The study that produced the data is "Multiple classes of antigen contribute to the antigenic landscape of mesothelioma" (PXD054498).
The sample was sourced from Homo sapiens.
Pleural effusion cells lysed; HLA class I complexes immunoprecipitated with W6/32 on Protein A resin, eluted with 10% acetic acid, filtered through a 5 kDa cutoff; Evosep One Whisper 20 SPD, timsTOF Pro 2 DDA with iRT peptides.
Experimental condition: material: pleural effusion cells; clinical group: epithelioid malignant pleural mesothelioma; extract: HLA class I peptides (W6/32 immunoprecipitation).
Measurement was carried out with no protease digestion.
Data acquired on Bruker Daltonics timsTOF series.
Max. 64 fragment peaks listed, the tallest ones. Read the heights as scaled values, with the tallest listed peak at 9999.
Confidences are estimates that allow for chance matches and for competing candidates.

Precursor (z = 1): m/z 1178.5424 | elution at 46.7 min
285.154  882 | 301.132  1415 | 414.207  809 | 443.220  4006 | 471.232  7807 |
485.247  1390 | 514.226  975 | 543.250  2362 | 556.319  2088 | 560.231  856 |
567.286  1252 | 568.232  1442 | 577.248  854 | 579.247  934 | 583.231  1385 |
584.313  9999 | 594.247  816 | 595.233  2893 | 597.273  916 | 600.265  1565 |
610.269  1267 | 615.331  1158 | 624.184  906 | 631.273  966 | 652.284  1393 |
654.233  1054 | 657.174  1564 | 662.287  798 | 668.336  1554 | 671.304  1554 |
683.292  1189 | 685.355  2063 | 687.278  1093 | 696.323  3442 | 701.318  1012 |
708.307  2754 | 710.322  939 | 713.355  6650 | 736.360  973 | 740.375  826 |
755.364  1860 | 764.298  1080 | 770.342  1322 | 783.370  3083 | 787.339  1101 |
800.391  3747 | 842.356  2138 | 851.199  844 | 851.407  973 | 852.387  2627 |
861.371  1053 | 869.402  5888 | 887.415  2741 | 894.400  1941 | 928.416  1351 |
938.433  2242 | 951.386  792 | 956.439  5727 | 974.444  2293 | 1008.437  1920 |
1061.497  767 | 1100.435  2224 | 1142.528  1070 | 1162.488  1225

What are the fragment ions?
- b3, 285.154
- NW internal, 301.132
- NWI internal, 414.207
- b4, 471.232
- NWIE internal, 543.250
- a5, 556.319
- b5-17, 567.286
- b5, 584.313
- y5, 595.233
- a6, 685.355
- b6-17, 696.323
- y6, 708.307
- b6, 713.355
- b7-17, 783.370
- b7, 800.391
- b8-18, 869.402
- b8, 887.415
- y7, 894.400
- b9-18, 956.439
- b9, 974.444
- y8, 1008.437

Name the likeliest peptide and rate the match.
- AVNWIESSSW [0.99]

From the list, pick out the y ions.
y5, y6, y7 and y8.

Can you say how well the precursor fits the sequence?
-4.5 ppm, based on a calculated m/z of 1178.5477.

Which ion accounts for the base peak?
The ion b5 gives the peak at m/z 584.313; it corresponds to the first 5 residues (AVNWI), charge 1+.